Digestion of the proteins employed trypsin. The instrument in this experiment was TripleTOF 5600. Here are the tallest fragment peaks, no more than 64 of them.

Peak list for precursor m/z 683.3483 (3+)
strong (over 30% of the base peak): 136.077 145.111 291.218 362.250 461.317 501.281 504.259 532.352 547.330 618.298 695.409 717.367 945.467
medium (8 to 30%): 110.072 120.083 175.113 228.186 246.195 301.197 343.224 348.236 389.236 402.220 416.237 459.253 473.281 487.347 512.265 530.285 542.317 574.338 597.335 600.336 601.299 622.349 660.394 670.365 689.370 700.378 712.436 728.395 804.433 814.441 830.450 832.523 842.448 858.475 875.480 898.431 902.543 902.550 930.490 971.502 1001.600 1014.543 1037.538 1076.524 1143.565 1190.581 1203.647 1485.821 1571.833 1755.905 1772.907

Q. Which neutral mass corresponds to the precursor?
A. Result 2047.023 Da; calc: (m/z − 1.00728) × 3.

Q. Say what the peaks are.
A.
* 291.22 = y1
* 362.25 = y2
* 461.32 = y3
* 532.35 = y4
* 695.41 = y5
* 858.48 = y6
* 1772.91 = y14
* 389.24 = b2
* 504.26 = b3
* 618.30 = b4
* 717.37 = b5
* 830.45 = b6
* 945.47 = b7
* 1076.52 = b8
* 1190.58 = b9
* 689.37 = a5
* 136.08 = immonium Y

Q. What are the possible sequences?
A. [+144.1021]-MLDNVIDMNYYAVAK[+144.1021] - 99%

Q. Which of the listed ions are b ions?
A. b2, b3, b4, b5, b6, b7, b8 and b9.

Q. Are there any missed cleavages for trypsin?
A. None were missed.

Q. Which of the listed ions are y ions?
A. y1, y2, y3, y4, y5, y6 and y14.